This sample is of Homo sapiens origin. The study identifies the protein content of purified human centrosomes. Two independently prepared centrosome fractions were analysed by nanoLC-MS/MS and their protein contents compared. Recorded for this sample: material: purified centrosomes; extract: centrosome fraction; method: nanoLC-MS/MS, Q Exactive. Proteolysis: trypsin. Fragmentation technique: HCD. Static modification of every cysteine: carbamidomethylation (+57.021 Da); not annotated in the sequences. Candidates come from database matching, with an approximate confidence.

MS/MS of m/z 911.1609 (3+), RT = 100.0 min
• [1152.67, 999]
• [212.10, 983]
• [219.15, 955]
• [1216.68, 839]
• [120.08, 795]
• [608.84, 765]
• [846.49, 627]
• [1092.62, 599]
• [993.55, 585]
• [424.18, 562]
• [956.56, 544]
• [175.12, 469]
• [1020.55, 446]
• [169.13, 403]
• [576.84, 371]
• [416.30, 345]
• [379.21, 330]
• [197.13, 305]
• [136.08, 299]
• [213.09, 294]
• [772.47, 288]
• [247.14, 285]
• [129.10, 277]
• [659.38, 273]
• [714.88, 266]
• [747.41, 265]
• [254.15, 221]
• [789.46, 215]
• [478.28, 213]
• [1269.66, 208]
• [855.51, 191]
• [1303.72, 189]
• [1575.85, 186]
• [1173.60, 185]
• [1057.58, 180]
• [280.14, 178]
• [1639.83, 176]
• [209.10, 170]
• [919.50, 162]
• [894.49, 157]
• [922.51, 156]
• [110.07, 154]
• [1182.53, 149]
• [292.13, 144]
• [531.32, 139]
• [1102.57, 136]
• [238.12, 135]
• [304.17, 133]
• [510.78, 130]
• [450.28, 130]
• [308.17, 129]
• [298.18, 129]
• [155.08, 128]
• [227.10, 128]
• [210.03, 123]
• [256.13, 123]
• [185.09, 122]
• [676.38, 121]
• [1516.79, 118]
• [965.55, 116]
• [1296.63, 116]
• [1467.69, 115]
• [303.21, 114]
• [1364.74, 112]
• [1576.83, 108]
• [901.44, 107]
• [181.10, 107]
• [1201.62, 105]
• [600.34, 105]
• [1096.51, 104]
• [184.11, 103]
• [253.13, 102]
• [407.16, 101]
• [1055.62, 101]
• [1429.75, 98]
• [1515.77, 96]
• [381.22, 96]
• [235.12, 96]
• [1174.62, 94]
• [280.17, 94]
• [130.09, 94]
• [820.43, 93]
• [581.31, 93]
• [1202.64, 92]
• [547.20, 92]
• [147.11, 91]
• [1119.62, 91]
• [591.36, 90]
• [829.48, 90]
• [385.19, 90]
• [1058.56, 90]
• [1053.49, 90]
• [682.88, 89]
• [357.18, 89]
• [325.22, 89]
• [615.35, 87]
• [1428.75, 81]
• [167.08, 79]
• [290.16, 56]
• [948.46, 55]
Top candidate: VFGPTIVAHAVPNPDPVTM[Oxidation]LQDIKR
Match probability: 99%
Modifications: oxidation on M19; Formula: C123H199N33O35S; Mass error: +3.0 ppm; Share of listed intensity explained: 70%; Backbone bonds with an ion: 17 of 24; Protein: Rac GTPase-activating protein 1 (RACGAP1, Q9H0H5)
Fragment ions:
ion	m/z
immonium H	110.07
immonium F	120.08
int. GP	155.08
int. VP-CO	169.13
y1	175.12
int. PN-CO	184.11
int. PD-CO	185.09
int. VP	197.13
int. AH	209.10
int. PN	212.10
int. PD	213.09
a2	219.15
int. GPT-H2O	238.12
b2	247.14
int. GPT	256.13
int. AHA	280.14
int. PVT-H2O	280.17
int. PVT	298.18
y2	303.21
b3	304.17
int. VAH	308.17
int. LQD	357.18
int. VAHA	379.21
y3	416.30
int. PNPD	424.18
y8++	510.78
y4	531.32
y10-CH4SO++	576.84
y10++	608.84
b6	615.35
y5	659.38
y12-CH4SO++	682.88
y12++	714.88
y6	772.47
y14++	820.43
y7-CH4SO	855.51
y7	919.50
b9	922.51
y8-CH4SO	956.56
b10	993.55
y8	1020.55
y9-CH4SO	1055.62
b11	1092.62
y9	1119.62
y10-CH4SO	1152.67
y10	1216.68
b13	1303.72
y12	1428.75
y12 iso1	1429.75
y14-CH4SO	1575.85
y14	1639.83